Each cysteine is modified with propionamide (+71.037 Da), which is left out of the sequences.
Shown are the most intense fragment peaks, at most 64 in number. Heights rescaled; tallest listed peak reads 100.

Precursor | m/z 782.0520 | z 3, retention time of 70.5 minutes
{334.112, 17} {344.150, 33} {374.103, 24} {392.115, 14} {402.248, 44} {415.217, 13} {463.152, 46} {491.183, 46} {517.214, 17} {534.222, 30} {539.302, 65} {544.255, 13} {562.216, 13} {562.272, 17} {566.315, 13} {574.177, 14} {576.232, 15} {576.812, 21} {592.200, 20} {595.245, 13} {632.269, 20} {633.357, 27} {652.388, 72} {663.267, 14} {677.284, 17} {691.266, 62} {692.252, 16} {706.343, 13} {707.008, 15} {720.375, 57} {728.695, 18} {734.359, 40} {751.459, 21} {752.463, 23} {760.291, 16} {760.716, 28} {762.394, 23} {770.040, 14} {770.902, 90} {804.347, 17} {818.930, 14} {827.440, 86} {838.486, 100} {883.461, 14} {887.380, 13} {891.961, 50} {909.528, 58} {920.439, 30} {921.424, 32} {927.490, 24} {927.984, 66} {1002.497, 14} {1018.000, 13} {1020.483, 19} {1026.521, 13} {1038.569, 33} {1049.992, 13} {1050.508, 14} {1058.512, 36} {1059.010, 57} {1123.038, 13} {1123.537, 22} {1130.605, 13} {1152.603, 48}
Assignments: 402.25: y3 +NLR | 539.30: y4 +H | 652.39: y5 +L | 751.46: y6 +V | 838.49: y7 +S | 909.53: y8 +A | 1038.57: y9 +E | 1152.60: y10 +N | 576.81: y10^2+ | 633.36: y11^2+ +L | 720.38: y12^2+ +C | 770.90: y13^2+ +T | 827.44: y14^2+ +L | 891.96: y15^2+ +E | 927.49: y16^2+ +A | 1058.51: y18^2+ +DM(ox) | 1123.04: y19^2+ +E | 344.15: b3 +VED | 491.18: b4 +M(ox) | 562.22: b5 +A | 691.27: b6 +E | 804.35: b7 +L | 762.39: y13-17^2+ | 818.93: y14-17^2+ | 883.46: y15-17^2+ | 1026.52: y18-64^2+ | 1049.99: y18-17^2+ | 887.38: b8-18 | 534.22: a5 | 663.27: a6 | 760.72: precursor-64^3+ | 374.10: EDM(ox)-18 internal | 392.12: EDM(ox) internal | 415.22: AELT internal | 463.15: EDM(ox)A internal | 1059.01: y18^2+ isotope | 1123.54: y19^2+ isotope
Best candidate: VEDM(ox)AELTCLNEASVLHNLR - confident
Theoretical neutral mass: 2343.1199 Da
Share of listed intensity explained: 72%
Cleavages seen: 17 of 19
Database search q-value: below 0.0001
From protein: Myosin-11 (MYH11, P35749)
Stretches of unproven order: N18-R20

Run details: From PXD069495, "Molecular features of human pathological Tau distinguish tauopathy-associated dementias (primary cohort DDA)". The analysed material came from Homo sapiens. Experimental condition: material: cerebral cortex; clinical group: chronic traumatic encephalopathy; extract: sarkosyl-insoluble fraction. The digestion used trypsin. The experiment used timsTOF Pro as its mass spectrometer.